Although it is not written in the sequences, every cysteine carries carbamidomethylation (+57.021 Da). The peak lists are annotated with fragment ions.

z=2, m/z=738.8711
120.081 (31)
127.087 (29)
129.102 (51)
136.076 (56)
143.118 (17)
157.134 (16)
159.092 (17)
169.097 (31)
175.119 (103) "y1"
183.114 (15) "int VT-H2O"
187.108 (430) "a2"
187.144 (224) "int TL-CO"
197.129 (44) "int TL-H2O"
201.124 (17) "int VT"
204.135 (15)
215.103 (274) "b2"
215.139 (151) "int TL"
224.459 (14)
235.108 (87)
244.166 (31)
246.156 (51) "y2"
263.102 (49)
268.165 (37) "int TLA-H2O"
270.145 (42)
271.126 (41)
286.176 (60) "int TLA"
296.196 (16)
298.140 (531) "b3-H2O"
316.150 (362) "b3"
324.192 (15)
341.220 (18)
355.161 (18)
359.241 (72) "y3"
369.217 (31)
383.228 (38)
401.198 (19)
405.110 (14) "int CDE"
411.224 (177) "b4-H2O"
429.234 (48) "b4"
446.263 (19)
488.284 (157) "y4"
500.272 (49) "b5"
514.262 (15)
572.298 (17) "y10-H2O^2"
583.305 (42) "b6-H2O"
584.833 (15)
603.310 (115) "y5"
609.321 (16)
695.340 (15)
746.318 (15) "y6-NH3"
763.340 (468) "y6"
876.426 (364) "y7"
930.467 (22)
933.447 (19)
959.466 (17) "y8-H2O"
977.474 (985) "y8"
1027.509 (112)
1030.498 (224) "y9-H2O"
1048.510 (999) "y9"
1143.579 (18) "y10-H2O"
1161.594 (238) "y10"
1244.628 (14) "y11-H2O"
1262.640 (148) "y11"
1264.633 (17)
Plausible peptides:
  DVTLATLCDELAR 99%
Modifications: only the fixed ones
Theoretical neutral mass: 1475.7290 Da
Precursor mass error: -0.9 ppm
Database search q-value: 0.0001
Protein match: 4a-hydroxytetrahydrobiopterin dehydratase (BJF96_g209, A0A2J8CHT0)
Residues: 122-134
Organism: Verticillium dahliae
Order not fixed by the main ion series: D1-V2

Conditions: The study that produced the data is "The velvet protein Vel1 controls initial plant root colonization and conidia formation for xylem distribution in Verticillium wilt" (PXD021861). Sample species: Verticillium dahliae JR2. Mycelium grown 72 h in potato dextrose medium; lysate GFP-Trap pull-down, glycine elution, chloroform-methanol precipitation, RapiGest, trypsin digestion, StageTip cleanup; nanoLC on PepMap C18 50 cm column, Q Exactive HF, HCD, label-free quantification. The enzyme used for digestion was trypsin. MS used: Q Exactive HF. Multiply charged fragments may be listed at their singly charged m/z, since the data were charge-deconvoluted.